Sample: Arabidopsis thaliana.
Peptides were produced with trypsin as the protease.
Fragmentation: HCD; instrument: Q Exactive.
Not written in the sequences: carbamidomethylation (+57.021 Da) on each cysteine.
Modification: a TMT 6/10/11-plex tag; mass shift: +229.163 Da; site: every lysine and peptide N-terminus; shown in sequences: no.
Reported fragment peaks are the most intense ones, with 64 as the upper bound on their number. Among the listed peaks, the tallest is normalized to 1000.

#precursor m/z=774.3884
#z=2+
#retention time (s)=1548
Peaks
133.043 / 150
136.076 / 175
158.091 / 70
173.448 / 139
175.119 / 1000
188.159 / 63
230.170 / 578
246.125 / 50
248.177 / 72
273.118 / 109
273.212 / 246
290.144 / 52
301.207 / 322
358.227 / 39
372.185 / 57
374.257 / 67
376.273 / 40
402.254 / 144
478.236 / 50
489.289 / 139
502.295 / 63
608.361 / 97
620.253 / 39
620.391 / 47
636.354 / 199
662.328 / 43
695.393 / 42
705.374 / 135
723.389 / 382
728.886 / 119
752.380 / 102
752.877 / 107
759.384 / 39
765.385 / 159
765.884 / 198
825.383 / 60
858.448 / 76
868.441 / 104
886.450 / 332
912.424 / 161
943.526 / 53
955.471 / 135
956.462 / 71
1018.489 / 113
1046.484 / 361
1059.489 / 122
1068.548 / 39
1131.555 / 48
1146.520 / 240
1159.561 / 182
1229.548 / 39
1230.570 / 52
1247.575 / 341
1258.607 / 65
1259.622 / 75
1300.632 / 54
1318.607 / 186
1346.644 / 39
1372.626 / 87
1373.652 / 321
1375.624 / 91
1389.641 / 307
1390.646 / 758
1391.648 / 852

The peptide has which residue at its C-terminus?
Arginine (R).

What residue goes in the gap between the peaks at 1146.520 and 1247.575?
Taking the difference yields 101.055, in agreement with threonine (T), residue mass 101.048.

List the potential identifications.
ATSFSYCLVDR, confident, 99%

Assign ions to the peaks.
133.04 imm(C(cam)), 136.08 imm(Y), 158.09 y1-NH3+, 175.12 y1+, 230.17 tag ion, 273.12 y2-NH3+, 273.21 a1+, 290.14 y2+, 301.21 b1+, 372.19 y3-NH3+, 374.26 a2+, 402.25 b2+, 489.29 b3+, 502.30 y4+, 608.36 a4+, 636.35 b4+, 662.33 y5+, 695.39 a5+, 705.37 b5-H2O+, 723.39 b5+, 765.39 prec-H2O++, 765.88 prec-NH3++, 825.38 y6+, 858.45 a6+, 868.44 b6-H2O+, 886.45 b6+, 912.42 y7+, 1018.49 a7+, 1046.48 b7+, 1059.49 y8+, 1146.52 y9+, 1159.56 b8+, 1229.55 y10-H2O+, 1247.58 y10+, 1373.65 b10+

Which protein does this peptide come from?
Protein ASPARTIC PROTEASE IN GUARD CELL 1 (ASPG1, Q9LS40), residues 301 to 311 (other genes whose proteins hold it: 2).